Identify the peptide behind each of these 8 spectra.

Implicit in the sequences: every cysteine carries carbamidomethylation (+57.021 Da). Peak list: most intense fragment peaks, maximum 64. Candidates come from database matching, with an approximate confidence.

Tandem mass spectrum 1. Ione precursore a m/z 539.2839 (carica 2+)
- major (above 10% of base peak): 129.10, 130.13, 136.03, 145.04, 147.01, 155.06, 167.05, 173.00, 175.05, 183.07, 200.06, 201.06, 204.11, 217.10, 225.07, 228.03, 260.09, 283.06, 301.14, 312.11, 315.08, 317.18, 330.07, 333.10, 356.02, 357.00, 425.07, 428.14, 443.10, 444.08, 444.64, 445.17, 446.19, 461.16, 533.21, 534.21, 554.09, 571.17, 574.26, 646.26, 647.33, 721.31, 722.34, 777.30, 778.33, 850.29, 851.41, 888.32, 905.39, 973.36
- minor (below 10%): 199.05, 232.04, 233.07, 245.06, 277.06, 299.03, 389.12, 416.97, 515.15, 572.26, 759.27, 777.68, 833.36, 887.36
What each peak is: 147.01: y1 | 204.11: y2 | 317.18: y3 | 446.19: y4 | 533.21: y5 | 646.26: y6 | 777.30: y7 | 389.12: y7 2+ | 905.39: y8 | 173.00: b2 | 301.14: b3 | 129.10: y1-H2O | 428.14: y4-H2O | 887.36: y8-H2O | 155.06: b2-H2O | 283.06: b3-H2O | 145.04: a2 | 534.21: y5 isotope | 647.33: y6 isotope
Interpretation: TAQMLSELGK (99%)
Measured neutral mass: 1076.553 Da

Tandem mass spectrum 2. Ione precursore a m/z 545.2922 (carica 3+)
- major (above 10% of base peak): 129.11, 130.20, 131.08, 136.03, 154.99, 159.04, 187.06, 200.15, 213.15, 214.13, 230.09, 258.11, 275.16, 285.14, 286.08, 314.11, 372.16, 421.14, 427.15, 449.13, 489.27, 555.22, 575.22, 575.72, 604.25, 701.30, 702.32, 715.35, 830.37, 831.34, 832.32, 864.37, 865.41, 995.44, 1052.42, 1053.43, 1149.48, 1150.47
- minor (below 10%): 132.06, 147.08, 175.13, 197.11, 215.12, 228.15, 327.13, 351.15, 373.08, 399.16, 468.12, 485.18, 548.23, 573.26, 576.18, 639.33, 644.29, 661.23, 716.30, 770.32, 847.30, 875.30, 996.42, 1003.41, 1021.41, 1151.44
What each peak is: 147.08: y1 | 275.16: y2 | 489.27: y4 | 604.25: y5 | 701.30: y6 | 351.15: y6 2+ | 864.37: y7 | 995.44: y8 | 1052.42: y9 | 1149.48: y10 | 575.22: y10 2+ | 159.04: b2 | 372.16: b4 | 485.18: b5 | 639.33: b7 | 770.32: b8 | 573.26: b11 2+ | 847.30: y7-NH3 | 468.12: b5-NH3 | 131.08: a2 | 230.09: a3 | 258.11: b3 or y2-NH3 | 136.03: Imm-Y | 702.32: y6 isotope | 865.41: y7 isotope | 996.42: y8 isotope | 1053.43: y9 isotope | 1150.47: y10 isotope
Interpretation: SAVNIPGMYPDTLKK (99%)
Measured neutral mass: 1632.855 Da

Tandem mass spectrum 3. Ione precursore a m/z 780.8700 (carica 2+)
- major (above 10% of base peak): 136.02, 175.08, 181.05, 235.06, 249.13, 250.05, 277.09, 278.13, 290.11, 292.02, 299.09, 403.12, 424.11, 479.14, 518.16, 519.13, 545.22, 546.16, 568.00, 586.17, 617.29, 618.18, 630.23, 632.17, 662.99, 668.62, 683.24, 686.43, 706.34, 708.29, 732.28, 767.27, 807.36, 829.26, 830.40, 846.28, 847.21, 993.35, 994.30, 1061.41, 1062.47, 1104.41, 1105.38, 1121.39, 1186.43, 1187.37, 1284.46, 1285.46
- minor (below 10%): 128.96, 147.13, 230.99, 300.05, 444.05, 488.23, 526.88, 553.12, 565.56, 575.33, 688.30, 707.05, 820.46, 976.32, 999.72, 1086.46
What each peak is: 175.08: y1 | 290.11: y2 | 403.12: y3 | 518.16: y4 | 617.29: y5 | 732.28: y6 | 846.28: y7 | 993.35: y8 | 1121.39: y9 | 1284.46: y10 | 277.09: b2 | 829.26: b6 | 976.32: y8-NH3 | 1104.41: y9-NH3 | 249.13: a2 | 136.02: Imm-Y | 618.18: y5 isotope | 847.21: y7 isotope | 994.30: y8 isotope | 1105.38: y9-NH3 isotope | 1285.46: y10 isotope
Interpretation: LYYQFNDVDIDR (99%)
Measured neutral mass: 1559.725 Da

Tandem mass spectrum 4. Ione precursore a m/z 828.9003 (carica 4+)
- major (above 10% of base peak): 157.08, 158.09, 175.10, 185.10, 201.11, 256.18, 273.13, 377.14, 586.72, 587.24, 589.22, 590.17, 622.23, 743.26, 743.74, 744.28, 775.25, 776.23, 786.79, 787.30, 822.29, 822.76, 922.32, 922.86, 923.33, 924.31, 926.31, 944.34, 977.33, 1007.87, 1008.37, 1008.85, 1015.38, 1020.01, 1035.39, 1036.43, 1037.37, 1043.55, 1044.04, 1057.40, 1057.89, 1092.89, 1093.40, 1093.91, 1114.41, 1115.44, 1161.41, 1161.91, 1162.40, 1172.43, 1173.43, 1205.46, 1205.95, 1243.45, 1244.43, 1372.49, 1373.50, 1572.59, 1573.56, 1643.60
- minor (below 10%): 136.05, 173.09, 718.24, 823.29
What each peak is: 175.10: y1 | 377.14: y3 | 589.22: y5 | 718.24: y6 | 775.25: y7 | 922.32: y8 | 1035.39: y9 | 1172.43: y10 | 586.72: y10 2+ | 1243.45: y11 | 622.23: y11 2+ | 1372.49: y12 | 743.26: y13 2+ | 1572.59: y14 | 786.79: y14 2+ | 1643.60: y15 | 822.29: y15 2+ | 1007.87: y19 2+ | 1057.40: y20 2+ | 1093.40: y21 2+ | 1161.91: y22 2+ | 1205.46: y23 2+ | 1020.01: y28 3+ | 1043.55: y29 3+ | 185.10: b2 | 256.18: b3 | 273.13: y2-NH3 | 157.08: a2 or y1-H2O | 136.05: Imm-Y | 590.17: y5 isotope | 776.23: y7 isotope | 1036.43: y9 isotope | 1173.43: y10 isotope | 1244.43: y11 isotope | 1373.50: y12 isotope | 1573.56: y14 isotope
Interpretation: ALAEYENLSHAVTGNVASLEAHLFGEPDSDR (99%)
Measured neutral mass: 3311.572 Da

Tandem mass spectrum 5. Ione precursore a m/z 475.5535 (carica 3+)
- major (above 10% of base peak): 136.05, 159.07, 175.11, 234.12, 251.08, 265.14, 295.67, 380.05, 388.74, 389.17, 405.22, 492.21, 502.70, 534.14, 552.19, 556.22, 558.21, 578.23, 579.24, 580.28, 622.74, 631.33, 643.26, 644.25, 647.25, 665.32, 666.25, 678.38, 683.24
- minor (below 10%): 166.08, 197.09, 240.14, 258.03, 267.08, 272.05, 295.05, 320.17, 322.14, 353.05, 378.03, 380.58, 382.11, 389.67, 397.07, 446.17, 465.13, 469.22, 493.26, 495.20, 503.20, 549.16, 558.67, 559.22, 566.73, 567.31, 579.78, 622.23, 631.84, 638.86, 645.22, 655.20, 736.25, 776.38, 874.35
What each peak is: 175.11: y1 | 322.14: y2 | 469.22: y3 | 556.22: y4 | 643.26: y5 | 251.08: b2 | 380.05: b3 | 495.20: b4 | 683.24: b6 | 552.19: b10 2+ | 647.25: y11-H2O 2+ | 578.23: b5-H2O | 644.25: y5 isotope
Interpretation: IHEDTSVSSM[+15.9949]FR (99%)
Measured neutral mass: 1423.639 Da

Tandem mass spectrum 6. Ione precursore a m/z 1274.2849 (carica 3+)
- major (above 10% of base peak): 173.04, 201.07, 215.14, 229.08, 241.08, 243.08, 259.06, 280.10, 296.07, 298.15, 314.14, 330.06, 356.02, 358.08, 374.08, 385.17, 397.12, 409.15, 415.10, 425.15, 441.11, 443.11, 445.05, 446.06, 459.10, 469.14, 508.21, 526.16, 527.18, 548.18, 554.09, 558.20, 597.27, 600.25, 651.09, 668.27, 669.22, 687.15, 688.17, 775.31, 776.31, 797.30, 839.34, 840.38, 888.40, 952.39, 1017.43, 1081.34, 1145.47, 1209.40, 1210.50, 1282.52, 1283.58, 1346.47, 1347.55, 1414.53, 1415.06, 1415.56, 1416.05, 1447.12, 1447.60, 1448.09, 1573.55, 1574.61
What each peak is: 385.17: y3 | 548.18: y4 | 839.34: y7 | 952.39: y8 | 1081.34: y9 | 1209.40: y10 | 1346.47: y11 | 1447.12: y25 2+ | 243.08: b2 | 314.14: b3 | 443.11: b4 | 687.15: b6 | 296.07: b3-H2O | 425.15: b4-H2O | 554.09: b5-H2O | 669.22: b6-H2O | 215.14: a2 | 415.10: a4 | 840.38: y7 isotope | 1347.55: y11 isotope
Interpretation: EIAEEDIEPSIVEAAFQQAIYQHQEIGSM[+15.9949]YPLR (90%)
Measured neutral mass: 3819.833 Da

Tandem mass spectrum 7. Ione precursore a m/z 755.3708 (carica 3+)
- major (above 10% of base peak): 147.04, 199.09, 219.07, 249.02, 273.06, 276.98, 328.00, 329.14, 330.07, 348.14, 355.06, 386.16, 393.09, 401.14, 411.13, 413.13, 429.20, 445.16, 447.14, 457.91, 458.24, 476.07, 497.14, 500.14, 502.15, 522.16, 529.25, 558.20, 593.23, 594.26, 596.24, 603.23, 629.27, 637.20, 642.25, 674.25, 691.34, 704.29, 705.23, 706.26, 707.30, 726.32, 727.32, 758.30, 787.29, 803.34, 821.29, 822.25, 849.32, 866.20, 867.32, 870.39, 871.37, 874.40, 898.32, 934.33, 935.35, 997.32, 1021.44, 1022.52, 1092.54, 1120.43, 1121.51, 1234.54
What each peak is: 147.04: y1 | 393.09: y3 | 522.16: y4 | 593.23: y5 | 706.26: y6 | 821.29: y7 | 411.13: y7 2+ | 934.33: y8 | 1120.43: y10 | 866.20: b7 | 997.32: b8 | 849.32: b7-NH3 | 219.07: a2 | 707.30: y6 isotope | 822.25: y7 isotope
Interpretation: VFNQFTEMFSVLDLAEM[+15.9949]VK (99%)
Measured neutral mass: 2263.091 Da

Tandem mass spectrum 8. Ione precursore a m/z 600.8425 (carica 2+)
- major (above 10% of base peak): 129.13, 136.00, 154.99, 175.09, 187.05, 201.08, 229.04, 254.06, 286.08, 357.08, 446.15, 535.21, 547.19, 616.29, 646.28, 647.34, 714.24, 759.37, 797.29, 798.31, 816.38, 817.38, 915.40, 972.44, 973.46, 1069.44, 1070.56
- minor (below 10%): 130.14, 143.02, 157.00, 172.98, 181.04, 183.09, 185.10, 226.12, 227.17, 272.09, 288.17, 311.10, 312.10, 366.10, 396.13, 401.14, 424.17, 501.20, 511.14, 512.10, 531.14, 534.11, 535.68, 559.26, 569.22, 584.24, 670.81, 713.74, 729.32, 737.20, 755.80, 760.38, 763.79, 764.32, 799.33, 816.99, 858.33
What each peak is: 175.09: y1 | 446.15: y4 | 559.26: y5 | 646.28: y6 | 759.37: y7 | 816.38: y8 | 915.40: y9 | 972.44: y10 | 1069.44: y11 | 535.21: y11 2+ | 229.04: b2 | 286.08: b3 | 157.00: y1-H2O | 424.17: b5-H2O | 201.08: a2 | 357.08: a4 | 647.34: y6 isotope | 760.38: y7 isotope | 973.46: y10 isotope
Interpretation: MPGVGISIGLTR (99%)
Measured neutral mass: 1199.670 Da

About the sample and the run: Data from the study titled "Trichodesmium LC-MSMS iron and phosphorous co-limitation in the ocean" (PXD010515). Taxon: Trichodesmium erythraeum IMS101. Sample details: strain: IMS101. Protease used: trypsin. Recorded on Orbitrap Fusion. The fragment scans are low resolution (about ±0.5 m/z).